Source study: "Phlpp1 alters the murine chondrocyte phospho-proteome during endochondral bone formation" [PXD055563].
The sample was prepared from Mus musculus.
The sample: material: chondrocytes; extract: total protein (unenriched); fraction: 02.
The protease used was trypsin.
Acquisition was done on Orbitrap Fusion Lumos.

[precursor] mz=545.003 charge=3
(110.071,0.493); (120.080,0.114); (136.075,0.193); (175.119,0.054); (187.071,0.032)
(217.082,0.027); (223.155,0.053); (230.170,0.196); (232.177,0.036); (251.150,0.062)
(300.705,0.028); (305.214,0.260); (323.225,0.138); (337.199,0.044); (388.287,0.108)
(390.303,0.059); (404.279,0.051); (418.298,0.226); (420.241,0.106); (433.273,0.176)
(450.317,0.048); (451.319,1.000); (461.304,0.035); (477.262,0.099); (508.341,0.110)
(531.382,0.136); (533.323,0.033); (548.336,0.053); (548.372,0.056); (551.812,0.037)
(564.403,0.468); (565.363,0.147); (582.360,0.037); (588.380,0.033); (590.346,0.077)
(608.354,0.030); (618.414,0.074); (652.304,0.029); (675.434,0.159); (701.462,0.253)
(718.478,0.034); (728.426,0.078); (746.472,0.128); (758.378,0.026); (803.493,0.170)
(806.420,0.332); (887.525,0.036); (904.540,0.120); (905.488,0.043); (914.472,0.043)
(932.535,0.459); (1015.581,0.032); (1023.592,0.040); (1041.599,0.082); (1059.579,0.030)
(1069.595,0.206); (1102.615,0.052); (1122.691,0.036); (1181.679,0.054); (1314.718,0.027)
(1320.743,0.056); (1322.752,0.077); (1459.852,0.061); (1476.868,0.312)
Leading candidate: [+304.2071]-LLSGAGEHLK[+304.2071] (0.99)
Modified residues: a TMTpro tag on the N-terminus and a TMTpro tag on K10
Calculated mass: 1631.9856 Da
Intensity explained: 59%
Peptide ends: one end was not made by the enzyme
Matched peaks:
m/z 451.32: y1
m/z 110.07: immonium H
m/z 564.40: y2
m/z 932.54: b7
m/z 305.21: tag ion
m/z 701.46: y3
m/z 418.30: b1
m/z 1069.60: b8
m/z 803.49: b6
m/z 675.43: b4
m/z 531.38: b2
m/z 746.47: b5
m/z 904.54: a7
m/z 1041.60: a8
m/z 618.41: b3
m/z 251.15: int. HL
m/z 390.30: a1
m/z 223.16: int. HL-CO
m/z 1102.62: y8
m/z 551.81: y8++
m/z 887.53: y5
m/z 718.48: a5
m/z 187.07: int. GE
m/z 1015.58: y7
m/z 608.35: y9++